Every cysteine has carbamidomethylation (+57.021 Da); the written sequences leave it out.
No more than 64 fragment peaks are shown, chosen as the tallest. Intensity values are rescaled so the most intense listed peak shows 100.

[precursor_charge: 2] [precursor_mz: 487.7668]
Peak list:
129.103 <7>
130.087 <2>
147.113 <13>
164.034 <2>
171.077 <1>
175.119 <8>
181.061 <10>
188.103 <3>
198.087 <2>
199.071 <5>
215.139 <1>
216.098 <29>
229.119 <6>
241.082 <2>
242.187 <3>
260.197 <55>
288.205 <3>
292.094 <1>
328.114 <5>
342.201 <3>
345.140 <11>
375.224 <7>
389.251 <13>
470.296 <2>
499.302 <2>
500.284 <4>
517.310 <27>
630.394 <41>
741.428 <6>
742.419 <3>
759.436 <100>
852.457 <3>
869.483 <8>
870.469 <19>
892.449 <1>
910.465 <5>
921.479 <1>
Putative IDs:
  SQELQTLR (0.99)
Bond coverage: 6 of 7; From protein: Structural maintenance of chromosomes protein (LOC113492451, A0A7E5VBM4); Protein positions: 813-820; Protein's organism: Trichoplusia ni; Neutral mass: 973.519 Da; Residues whose order the peaks leave open: S1-Q2
Annotation:
y1: 175.119
a2: 188.103
b2-H2O: 198.087
b2-NH3: 199.071
int TL: 215.139
b2: 216.098
y2: 288.205
b3-NH3: 328.114
b3: 345.140
y3: 389.251
y4-H2O: 499.302
y4-NH3: 500.284
y4: 517.310
y5: 630.394
y6-H2O: 741.428
y6: 759.436
y7-H2O: 869.483
y7-NH3: 870.469

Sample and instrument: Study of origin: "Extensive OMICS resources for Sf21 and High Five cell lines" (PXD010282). Organisms in this study: Spodoptera frugiperda and Trichoplusia ni. Sample details: strain: High Five; material: cells; extract: tryptic peptides, high pH reversed-phase prefractionated; method: MaxQuant Andromeda peak list, HCD FTMS. Enzyme used for proteolysis: trypsin. The peak lists were processed by MaxQuant, which moves fragments of known charge to their 1+ m/z.